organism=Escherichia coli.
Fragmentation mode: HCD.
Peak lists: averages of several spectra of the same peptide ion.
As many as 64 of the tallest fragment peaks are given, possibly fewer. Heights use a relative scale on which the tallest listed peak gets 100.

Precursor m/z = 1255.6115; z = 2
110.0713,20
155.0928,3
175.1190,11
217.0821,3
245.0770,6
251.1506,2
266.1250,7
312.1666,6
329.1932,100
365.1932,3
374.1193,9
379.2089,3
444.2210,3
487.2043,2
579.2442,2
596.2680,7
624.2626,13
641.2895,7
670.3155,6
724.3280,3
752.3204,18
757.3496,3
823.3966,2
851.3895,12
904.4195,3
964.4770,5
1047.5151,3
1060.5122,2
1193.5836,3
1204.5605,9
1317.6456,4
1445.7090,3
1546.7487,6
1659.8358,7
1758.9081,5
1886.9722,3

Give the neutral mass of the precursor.
Multiplying (m/z − 1.00728) by 2 gives a neutral mass of 2509.208 Da.

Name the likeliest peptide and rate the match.
DEELHQVLTQIGSGVFSPEDPGR, 99%

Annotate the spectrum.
{"imm. H": 110.0713, "y1": 175.1190, "a2": 217.0821, "b2": 245.0770, "int(LH)": 251.1506, "int(HQ)": 266.1250, "y3-NH3": 312.1666, "y3": 329.1932, "int(HQV)": 365.1932, "b3": 374.1193, "int(LHQ)": 379.2089, "y4": 444.2210, "b4": 487.2043, "a5": 596.2680, "b5": 624.2626, "y6": 670.3155, "a6": 724.3280, "b6": 752.3204, "y7": 757.3496, "a7": 823.3966, "b7": 851.3895, "y8": 904.4195, "b8": 964.4770, "b9-H2O": 1047.5151, "y10": 1060.5122, "b10": 1193.5836, "y12": 1204.5605, "y13": 1317.6456, "y14": 1445.7090, "y15": 1546.7487, "y16": 1659.8358, "y17": 1758.9081, "y18": 1886.9722}

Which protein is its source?
Glycogen phosphorylase (glgP, P0AC86), residues 717 to 739.